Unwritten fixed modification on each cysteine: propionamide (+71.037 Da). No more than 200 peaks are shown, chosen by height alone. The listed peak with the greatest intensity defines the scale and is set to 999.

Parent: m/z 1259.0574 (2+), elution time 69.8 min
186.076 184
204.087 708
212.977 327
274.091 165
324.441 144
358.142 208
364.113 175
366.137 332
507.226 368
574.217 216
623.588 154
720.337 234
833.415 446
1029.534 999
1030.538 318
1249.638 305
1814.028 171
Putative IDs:
1. EVM(+15.99)DTWTNQM(+15.99)GYPVLNVDNMK (0.90)
Modified residues: oxidation on M3 and oxidation on M10 | Formula: C107H165N27O37S3 | Mass error: -0.8 ppm | Share of listed intensity explained: 57% | Bonds covered: 5 of 20 | Organism: Bos taurus | Residues whose order the peaks leave open: E1-M10, G11-Y12, P13-V14, N16-V17, D18-K21
Peak annotations:
y4: 507.23
y6 +NV: 720.34
y7 +L: 833.42
y9 +PV: 1029.53
y11 +GY: 1249.64
b3-H2O: 358.14
b5-H2O: 574.22
y9 M+1: 1030.54

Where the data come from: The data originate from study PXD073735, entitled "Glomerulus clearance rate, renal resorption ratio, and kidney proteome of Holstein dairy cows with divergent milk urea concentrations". The biological material was derived from Bos taurus. Enzyme used for proteolysis: trypsin. Spectrometer: Q Exactive HF.